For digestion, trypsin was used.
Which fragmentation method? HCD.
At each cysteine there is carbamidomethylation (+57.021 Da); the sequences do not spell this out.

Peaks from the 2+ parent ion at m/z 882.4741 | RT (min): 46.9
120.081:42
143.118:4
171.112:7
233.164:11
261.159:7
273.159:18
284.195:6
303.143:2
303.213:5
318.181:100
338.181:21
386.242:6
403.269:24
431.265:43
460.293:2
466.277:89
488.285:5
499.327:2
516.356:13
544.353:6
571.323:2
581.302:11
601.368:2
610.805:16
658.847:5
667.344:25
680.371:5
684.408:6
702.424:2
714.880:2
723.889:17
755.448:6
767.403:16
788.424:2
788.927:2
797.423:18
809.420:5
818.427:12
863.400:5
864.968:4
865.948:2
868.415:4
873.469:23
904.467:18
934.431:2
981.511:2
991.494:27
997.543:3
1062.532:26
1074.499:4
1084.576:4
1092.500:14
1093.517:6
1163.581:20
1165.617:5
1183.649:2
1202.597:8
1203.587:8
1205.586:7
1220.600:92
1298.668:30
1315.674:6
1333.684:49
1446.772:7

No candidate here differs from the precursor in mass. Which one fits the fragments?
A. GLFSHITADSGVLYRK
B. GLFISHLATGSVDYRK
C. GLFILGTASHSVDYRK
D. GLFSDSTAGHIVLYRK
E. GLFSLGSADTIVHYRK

Candidate C: GLFILGTASHSVDYRK.

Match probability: 0.99
Peak assignments: imm F (120.081), a2 (143.118), b2 (171.112), int(LF-CO) (233.164), int(LF) (261.159), int(ILG) (284.195), y2 (303.213), b3 (318.181), a4 (403.269), b4 (431.265), y3 (466.277), a5 (516.356), b5 (544.353), y4 (581.302), b6 (601.368), y11^2+ (610.805), y12^2+ (667.344), y5 (680.371), b7-H2O (684.408), b7 (702.424), y13-H2O^2+ (714.880), y13^2+ (723.889), b8-H2O (755.448), y6 (767.403), y14-H2O^2+ (788.424), y14-H2O^2+ isotope (788.927), y14^2+ (797.423), b15^2+ (809.420), prec-H2O^2+ (873.469), y7 (904.467), y8 (991.494), b10 (997.543), y9 (1062.532), b11 (1084.576), y10 (1163.581), b12 (1183.649), y11-H2O (1202.597), y11 (1220.600), b13 (1298.668), y12-H2O (1315.674), y12 (1333.684), y13 (1446.772)